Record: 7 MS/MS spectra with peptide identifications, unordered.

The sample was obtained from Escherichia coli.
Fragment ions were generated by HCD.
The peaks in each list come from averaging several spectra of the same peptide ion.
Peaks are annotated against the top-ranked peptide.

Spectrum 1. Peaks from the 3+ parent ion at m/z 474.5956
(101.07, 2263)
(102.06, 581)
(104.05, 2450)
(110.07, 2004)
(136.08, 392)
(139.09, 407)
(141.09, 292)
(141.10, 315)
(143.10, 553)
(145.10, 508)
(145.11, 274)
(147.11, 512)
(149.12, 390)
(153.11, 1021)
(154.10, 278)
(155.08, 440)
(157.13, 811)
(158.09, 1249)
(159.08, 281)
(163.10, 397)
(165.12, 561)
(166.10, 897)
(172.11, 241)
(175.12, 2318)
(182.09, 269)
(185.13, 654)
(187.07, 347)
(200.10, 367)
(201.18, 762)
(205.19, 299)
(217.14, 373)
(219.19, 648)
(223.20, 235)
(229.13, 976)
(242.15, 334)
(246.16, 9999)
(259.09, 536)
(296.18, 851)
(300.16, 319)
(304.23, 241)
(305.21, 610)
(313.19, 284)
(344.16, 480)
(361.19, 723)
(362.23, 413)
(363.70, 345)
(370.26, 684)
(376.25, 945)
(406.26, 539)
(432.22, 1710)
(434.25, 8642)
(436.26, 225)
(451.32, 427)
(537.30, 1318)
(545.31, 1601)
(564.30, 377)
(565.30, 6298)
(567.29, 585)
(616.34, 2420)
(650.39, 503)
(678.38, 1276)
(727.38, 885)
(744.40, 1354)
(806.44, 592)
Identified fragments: 175.12 [y1 +R] | 246.16 [y2 +A] | 361.19 [y3 +D] | 432.22 [y4 +A] | 545.31 [y5 +L] | 616.34 [y6 +A] | 744.40 [y7 +Q] | 434.25 [b1 +(+304.21)-E] | 565.30 [b2 +M] | 678.38 [b3 +I] | 806.44 [b4 +Q] | 158.09 [y1-NH3] | 229.13 [y2-NH3] | 344.16 [y3-NH3] | 727.38 [y7-NH3] | 363.70 [y7-H2O^2+] | 406.26 [a1] | 537.30 [a2] | 650.39 [a3] | 157.13 [int(AL-CO)] | 159.08 [int(AD-CO)] | 172.11 [int(QA-CO)] | 185.13 [int(AL)] | 187.07 [int(AD)] | 200.10 [int(QA)] | 242.15 [int(IQ)] | 300.16 [int(LAD)] | 313.19 [int(IQA)] | 101.07 [Q immonium] | 102.06 [E immonium] | 104.05 [M immonium] | 305.21 [tag ion]
Best match: (+304.21)-EMIQALADAR
P(correct): 0.99
Formula: C53[13C]7H104N17[15N]O19S
Theoretical neutral mass: 1420.7651 Da
Matched intensity: 76%

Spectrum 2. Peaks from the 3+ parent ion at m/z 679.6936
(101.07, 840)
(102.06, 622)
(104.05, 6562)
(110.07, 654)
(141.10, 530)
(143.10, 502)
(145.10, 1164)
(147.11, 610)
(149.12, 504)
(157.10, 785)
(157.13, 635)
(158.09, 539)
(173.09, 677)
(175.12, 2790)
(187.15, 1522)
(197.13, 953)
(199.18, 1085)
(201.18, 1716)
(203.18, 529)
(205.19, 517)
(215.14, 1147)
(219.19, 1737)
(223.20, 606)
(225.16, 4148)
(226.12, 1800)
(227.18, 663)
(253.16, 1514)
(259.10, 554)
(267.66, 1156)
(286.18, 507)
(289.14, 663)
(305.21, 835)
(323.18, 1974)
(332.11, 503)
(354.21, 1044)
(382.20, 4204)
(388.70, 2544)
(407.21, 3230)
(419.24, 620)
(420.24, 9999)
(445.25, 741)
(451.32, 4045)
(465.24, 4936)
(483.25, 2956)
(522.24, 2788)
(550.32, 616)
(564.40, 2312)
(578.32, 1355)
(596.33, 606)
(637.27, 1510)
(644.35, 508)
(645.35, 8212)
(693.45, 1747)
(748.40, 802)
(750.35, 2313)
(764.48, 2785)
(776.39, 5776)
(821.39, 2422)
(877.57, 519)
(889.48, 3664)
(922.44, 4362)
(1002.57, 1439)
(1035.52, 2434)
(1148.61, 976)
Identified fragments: 175.12 [y1 +R] | 407.21 [y3 +TM] | 522.24 [y4 +D] | 637.27 [y5 +D] | 750.35 [y6 +I] | 821.39 [y7 +A] | 922.44 [y8 +T] | 1035.52 [y9 +I] | 1148.61 [y10 +L] | 420.24 [b1 +(+304.21)-D] | 645.35 [b3 +PQ] | 776.39 [b4 +M] | 889.48 [b5 +L] | 1002.57 [b6 +L] | 158.09 [y1-NH3] | 289.14 [y2-NH3] | 748.40 [a4] | 145.10 [int(TA-CO)] | 173.09 [int(TA)] | 187.15 [int(IT-CO)] | 197.13 [int(IT-H2O)] | 199.18 [int(LL-CO)] | 215.14 [int(IT)] | 226.12 [int(PQ)] | 227.18 [int(LL)] | 286.18 [int(ITA)] | 332.11 [int(DDT)] | 101.07 [Q immonium] | 104.05 [M immonium] | 305.21 [tag ion]
Best match: (+304.21)-DPQMLLITAIDDTMR
P(correct): 0.99
Formula: C80[13C]7H149N22[15N]O28S2
Theoretical neutral mass: 2036.0589 Da
Matched intensity: 59%

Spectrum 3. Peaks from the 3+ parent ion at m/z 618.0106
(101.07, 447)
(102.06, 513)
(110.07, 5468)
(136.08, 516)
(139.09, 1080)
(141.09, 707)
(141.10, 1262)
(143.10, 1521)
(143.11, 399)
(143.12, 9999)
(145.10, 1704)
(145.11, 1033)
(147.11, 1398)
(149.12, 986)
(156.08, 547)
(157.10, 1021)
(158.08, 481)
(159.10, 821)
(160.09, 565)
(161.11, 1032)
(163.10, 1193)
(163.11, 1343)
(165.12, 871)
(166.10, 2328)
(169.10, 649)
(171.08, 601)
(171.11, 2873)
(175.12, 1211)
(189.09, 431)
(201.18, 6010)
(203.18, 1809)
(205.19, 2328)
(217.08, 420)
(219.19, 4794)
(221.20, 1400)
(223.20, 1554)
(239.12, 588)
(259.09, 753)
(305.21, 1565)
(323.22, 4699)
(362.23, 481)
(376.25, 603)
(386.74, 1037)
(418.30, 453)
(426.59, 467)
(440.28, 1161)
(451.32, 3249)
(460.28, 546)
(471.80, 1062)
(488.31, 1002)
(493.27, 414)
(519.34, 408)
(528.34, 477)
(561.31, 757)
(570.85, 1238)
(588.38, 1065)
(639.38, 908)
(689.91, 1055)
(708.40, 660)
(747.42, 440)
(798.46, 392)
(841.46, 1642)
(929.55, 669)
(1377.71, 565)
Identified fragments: 451.32 [y1 +K(+304.21)] | 588.38 [y2 +H] | 1377.71 [y9] | 376.25 [b1 +(+304.21)-A] | 110.07 [H immonium] | 305.21 [tag ion]
Best match: (+304.21)-AVSTDTHFTHK(+304.21)
P(correct): 0.90
Formula: C68[13C]14H130N22[15N]2O24
Theoretical neutral mass: 1851.0100 Da
Matched intensity: 14%

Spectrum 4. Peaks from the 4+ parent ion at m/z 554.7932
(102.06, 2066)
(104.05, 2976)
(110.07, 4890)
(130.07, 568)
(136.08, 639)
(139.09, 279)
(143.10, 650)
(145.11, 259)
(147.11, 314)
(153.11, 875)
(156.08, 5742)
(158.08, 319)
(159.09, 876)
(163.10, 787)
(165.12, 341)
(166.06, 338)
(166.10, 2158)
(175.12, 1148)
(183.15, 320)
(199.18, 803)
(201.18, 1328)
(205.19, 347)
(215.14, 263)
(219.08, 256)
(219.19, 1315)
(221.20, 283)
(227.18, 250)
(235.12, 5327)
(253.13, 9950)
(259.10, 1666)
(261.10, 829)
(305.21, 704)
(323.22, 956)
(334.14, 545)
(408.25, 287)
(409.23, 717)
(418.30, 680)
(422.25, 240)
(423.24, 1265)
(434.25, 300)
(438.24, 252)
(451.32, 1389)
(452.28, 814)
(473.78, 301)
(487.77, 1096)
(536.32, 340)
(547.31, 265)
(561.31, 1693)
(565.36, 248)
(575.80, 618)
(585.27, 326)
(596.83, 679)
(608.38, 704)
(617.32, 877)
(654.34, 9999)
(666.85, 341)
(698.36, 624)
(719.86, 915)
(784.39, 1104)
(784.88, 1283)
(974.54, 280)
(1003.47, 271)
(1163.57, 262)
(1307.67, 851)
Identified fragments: 156.08 [y1 +H] | 253.13 [y2 +P] | 423.24 [y4 +GI] | 536.32 [y5 +I] | 434.25 [b1 +(+304.21)-E] | 422.25 [b5^2+] | 974.54 [b6 +M] | 487.77 [b6^2+] | 561.31 [b7^2+ +F] | 596.83 [b8^2+ +A] | 1307.67 [b9 +D] | 654.34 [b9^2+] | 719.86 [b10^2+ +M] | 784.39 [b11^2+ +E] | 235.12 [y2-H2O] | 199.18 [int(LI-CO)] | 227.18 [int(LI)] | 334.14 [int(FAD)] | 102.06 [E immonium] | 104.05 [M immonium] | 110.07 [H immonium] | 305.21 [tag ion] | 784.88 [b11^2+ isotope]
Best match: (+304.21)-ERPGVMFADMELIGIPH
P(correct): 0.99
Formula: C92[13C]7H158N25[15N]O27S2
Theoretical neutral mass: 2215.1436 Da
Matched intensity: 67%

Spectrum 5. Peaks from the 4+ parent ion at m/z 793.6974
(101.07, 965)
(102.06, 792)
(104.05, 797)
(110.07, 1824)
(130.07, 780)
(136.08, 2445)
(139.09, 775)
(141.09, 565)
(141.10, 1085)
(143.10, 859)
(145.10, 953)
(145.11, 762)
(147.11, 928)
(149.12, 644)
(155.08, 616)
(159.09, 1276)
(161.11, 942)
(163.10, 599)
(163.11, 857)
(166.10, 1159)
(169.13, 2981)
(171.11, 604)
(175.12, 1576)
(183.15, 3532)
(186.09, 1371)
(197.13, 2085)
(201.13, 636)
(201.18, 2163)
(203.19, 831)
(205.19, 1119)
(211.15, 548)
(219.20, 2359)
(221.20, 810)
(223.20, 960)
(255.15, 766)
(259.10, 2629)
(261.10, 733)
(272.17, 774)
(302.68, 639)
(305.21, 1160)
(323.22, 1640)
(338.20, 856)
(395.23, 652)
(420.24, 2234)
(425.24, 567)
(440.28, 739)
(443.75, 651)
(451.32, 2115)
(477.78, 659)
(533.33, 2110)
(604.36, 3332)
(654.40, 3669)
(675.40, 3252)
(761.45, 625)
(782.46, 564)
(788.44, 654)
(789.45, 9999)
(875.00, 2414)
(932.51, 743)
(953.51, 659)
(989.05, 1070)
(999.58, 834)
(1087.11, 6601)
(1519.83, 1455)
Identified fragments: 175.12 [y1 +R] | 272.17 [y2 +P] | 654.40 [y6] | 953.51 [y9 +PSD] | 875.00 [y17^2+] | 932.51 [y18^2+ +D] | 989.05 [y19^2+ +L] | 1087.11 [y21^2+ +PV] | 420.24 [b1 +(+304.21)-D] | 533.33 [b2 +L] | 604.36 [b3 +A] | 675.40 [b4 +A] | 789.45 [b5 +N] | 999.58 [b7 +PI] | 255.15 [y2-NH3] | 761.45 [a5] | 169.13 [int(PV-CO)] | 183.15 [int(PI-CO)] | 186.09 [int(AN)] | 197.13 [int(PV)] | 211.15 [int(PI)] | 425.24 [int(PVLD)] | 102.06 [E immonium] | 305.21 [tag ion]
Best match: (+304.21)-DLAANPIPVLDGELVGALRPSDAPLTPR
P(correct): 0.90
Formula: C134[13C]7H235N38[15N]O43
Theoretical neutral mass: 3170.7606 Da
Matched intensity: 56%

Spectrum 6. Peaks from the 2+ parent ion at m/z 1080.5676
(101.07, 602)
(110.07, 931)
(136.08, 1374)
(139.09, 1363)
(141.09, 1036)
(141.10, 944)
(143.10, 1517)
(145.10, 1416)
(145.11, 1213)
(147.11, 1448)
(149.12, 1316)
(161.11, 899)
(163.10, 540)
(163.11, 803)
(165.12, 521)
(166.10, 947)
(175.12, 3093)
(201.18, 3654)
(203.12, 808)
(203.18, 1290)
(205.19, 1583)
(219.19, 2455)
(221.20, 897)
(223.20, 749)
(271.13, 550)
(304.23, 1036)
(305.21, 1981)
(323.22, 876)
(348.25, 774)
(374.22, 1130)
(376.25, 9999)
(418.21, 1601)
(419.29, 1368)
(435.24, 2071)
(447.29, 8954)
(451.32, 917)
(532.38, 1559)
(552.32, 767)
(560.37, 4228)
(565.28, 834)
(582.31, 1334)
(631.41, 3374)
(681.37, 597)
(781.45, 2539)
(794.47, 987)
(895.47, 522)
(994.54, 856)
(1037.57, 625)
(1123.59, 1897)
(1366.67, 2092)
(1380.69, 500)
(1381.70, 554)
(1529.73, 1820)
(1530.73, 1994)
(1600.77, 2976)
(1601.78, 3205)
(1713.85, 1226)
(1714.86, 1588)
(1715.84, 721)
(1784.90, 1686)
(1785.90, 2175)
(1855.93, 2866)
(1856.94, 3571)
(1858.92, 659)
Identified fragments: 175.12 [y1 +R] | 435.24 [y3 +PY] | 582.31 [y4 +F] | 681.37 [y5 +V] | 895.47 [y7 +DV] | 994.54 [y8 +V] | 1123.59 [y9 +E] | 1366.67 [y12 +GAD] | 1529.73 [y13 +Y] | 1600.77 [y14 +A] | 1713.85 [y15 +I] | 1784.90 [y16 +A] | 376.25 [b1 +(+304.21)-A] | 447.29 [b2 +A] | 560.37 [b3 +I] | 631.41 [b4 +A] | 794.47 [b5 +Y] | 1037.57 [b8 +GAD] | 1380.69 [b11 +EVD] | 418.21 [y3-NH3] | 565.28 [y4-NH3] | 348.25 [a1] | 419.29 [a2] | 532.38 [a3] | 136.08 [Y immonium] | 305.21 [tag ion] | 1381.70 [b11 isotope] | 1530.73 [y13 isotope] | 1601.78 [y14 isotope] | 1714.86 [y15 isotope] | 1715.84 [y15 2nd isotope] | 1785.90 [y16 isotope]
Best match: (+304.21)-AAIAYGADEVDVVFPYR
P(correct): 0.99
Formula: C93[13C]7H150N23[15N]O29
Theoretical neutral mass: 2159.1206 Da
Matched intensity: 62%

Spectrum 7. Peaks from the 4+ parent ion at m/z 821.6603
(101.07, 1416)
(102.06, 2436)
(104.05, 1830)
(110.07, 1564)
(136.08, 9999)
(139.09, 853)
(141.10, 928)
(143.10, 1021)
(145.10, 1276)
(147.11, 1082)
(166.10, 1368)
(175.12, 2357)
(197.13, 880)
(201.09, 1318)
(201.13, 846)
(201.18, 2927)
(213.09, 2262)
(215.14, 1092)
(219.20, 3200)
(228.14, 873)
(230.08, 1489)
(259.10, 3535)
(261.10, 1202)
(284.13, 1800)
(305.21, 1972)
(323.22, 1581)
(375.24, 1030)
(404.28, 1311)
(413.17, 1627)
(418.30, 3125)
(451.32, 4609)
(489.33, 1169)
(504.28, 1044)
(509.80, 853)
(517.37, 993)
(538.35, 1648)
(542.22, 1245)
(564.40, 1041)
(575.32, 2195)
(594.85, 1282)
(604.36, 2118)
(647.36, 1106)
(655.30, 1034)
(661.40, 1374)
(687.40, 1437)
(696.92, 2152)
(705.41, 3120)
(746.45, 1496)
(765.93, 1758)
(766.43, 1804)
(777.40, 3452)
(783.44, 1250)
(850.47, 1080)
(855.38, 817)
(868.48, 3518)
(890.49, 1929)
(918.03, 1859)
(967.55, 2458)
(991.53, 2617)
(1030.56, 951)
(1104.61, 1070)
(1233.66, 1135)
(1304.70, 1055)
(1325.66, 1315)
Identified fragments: 175.12 [y1 +R] | 375.24 [y3 +TV] | 504.28 [y4 +E] | 575.32 [y5 +A] | 777.40 [y7 +MA] | 890.49 [y8 +L] | 991.53 [y9 +T] | 1104.61 [y10 +I] | 1233.66 [y11 +E] | 1304.70 [y12 +A] | 418.30 [b1 +(+304.21)-I] | 489.33 [b2 +A] | 604.36 [b3 +D] | 705.41 [b4 +T] | 868.48 [b5 +Y] | 967.55 [b6 +V] | 1325.66 [b9 +NDE] | 687.40 [b4-H2O] | 850.47 [b5-H2O] | 197.13 [int(IT-H2O)] | 201.09 [int(AE)] | 201.13 [int(TV)] | 213.09 [int(PD)] | 215.14 [int(IT)] | 230.08 [int(ND)] | 259.10 [int(EE)] | 284.13 [int(PDA)] | 413.17 [int(EPDA)] | 542.22 [int(PDAEE)] | 655.30 [int(PDAEEL)] | 102.06 [E immonium] | 104.05 [M immonium] | 136.08 [Y immonium] | 305.21 [tag ion]
Best match: (+304.21)-IADTYVNDEPDAEELAEITLMAAETVR
P(correct): 0.99
Formula: C134[13C]7H227N34[15N]O52S
Theoretical neutral mass: 3282.6120 Da
Matched intensity: 61%